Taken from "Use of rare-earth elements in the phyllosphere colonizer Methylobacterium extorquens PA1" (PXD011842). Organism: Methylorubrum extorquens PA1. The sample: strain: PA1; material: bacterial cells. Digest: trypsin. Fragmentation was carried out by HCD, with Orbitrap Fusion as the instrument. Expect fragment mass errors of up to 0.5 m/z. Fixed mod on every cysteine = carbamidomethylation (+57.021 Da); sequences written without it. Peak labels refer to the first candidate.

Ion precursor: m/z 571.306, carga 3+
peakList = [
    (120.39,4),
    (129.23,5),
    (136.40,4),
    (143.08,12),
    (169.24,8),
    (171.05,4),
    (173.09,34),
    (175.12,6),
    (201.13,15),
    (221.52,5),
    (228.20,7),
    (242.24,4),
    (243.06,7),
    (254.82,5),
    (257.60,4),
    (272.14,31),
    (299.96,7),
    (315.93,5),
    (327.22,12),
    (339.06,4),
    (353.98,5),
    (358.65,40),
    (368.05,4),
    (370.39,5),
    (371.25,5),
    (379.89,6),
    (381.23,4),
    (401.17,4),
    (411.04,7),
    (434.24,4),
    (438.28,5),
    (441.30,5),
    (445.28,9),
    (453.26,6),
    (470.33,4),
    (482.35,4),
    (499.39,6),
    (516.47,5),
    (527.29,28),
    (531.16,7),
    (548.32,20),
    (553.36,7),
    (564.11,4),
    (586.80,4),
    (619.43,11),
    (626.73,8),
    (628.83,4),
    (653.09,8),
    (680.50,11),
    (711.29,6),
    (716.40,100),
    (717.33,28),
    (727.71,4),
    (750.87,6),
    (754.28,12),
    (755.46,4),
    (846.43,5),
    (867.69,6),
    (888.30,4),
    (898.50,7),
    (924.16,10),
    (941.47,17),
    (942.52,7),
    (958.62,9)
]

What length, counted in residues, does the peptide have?
15 residues.

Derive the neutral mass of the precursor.
The m/z less the proton mass (1.00728), all multiplied by 3, is 1710.896 Da.

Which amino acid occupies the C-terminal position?
R (arginine).

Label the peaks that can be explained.
175.12: y1 +R, 401.17: y3 +EP, 201.13: y3^2, 548.32: y4 +F, 619.43: y5 +A, 716.40: y6 +P, 358.65: y6^2, 958.62: y8 +LE, 171.05: b2 +GL, 527.29: b5 +EQV, 754.28: b7 +VQ, 867.69: b8 +L, 941.47: y8-17, 143.08: a2, 272.14: y2 or a3, 717.33: y6 isotope, 755.46: b7 isotope, 942.52: y8-17 isotope

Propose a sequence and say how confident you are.
GLEQVVQLEPAFEPR
Match confidence: very high

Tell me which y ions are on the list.
y1, y3, y4, y5, y6 and y8.

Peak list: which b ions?
b2, b5, b7 and b8.

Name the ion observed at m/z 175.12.
m/z 175.12 represents y1, namely the last residue (R), charge 1+.